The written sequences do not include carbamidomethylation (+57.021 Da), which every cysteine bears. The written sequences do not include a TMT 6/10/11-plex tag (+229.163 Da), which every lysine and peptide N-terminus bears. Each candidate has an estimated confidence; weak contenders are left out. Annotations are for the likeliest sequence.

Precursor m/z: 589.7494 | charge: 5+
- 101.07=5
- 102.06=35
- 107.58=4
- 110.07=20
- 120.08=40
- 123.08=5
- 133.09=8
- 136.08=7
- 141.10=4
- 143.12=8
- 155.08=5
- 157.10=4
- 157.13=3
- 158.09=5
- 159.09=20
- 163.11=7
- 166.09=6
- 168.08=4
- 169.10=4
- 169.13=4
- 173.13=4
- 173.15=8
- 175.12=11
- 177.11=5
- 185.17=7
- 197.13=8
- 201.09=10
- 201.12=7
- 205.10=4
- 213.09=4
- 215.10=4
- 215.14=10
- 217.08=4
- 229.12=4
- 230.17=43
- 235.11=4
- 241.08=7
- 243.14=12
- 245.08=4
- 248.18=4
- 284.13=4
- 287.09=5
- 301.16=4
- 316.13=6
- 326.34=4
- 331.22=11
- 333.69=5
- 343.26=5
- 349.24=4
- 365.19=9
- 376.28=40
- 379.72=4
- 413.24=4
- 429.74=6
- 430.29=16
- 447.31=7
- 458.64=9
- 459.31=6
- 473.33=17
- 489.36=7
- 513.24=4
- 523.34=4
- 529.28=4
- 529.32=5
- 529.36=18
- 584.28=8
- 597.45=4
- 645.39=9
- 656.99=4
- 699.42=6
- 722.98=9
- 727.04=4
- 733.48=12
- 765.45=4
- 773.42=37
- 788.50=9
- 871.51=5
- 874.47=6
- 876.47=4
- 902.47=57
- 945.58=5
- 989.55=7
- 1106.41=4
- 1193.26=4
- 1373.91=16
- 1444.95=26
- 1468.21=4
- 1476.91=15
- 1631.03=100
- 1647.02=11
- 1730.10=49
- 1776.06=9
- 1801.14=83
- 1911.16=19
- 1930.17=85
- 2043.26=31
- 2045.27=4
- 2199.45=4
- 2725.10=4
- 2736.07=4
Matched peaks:
* 376.28 = y1
* 473.33 = y2
* 1373.91 = y6
* 458.64 = y6^3
* 1444.95 = y7
* 722.98 = y7^2
* 1631.03 = y8
* 1730.10 = y9
* 1801.14 = y10
* 1930.17 = y11
* 2043.26 = y12
* 331.22 = b1
* 430.29 = b2
* 529.36 = b3
* 773.42 = b5
* 902.47 = b6
* 874.47 = a6
* 201.09 = int(EA)
* 215.10 = int(VD)
* 215.14 = int(EL-CO)
* 217.08 = int(DE-CO)
* 243.14 = int(EL)
* 245.08 = int(DE)
* 413.24 = int(LEAV)
* 102.06 = E immonium
* 159.09 = W immonium
* 230.17 = intact tag
Interpretation: TVVDEELEAVWAGKKEPK
Assignment confidence: 0.99
Could also be: none
PTMs: only the fixed ones
Chemical formula: C123[13C]16H226N26[15N]4O38
Precursor error: +0.5 ppm
Explained intensity: 61%
From protein: sn-glycerol-3-phosphate-binding periplasmic protein UgpB (ugpB, Q0K995)
Stretches of unproven order: D4-E5, G13-E16

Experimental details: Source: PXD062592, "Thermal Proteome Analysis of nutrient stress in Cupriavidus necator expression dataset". Sampled organism(s): Cupriavidus necator H16. Sample conditions: strain: H16; material: cells. The protease here was trypsin. Spectrometer: Q Exactive. Fragment peaks have been charge-reduced to 1+ wherever their charge could be determined.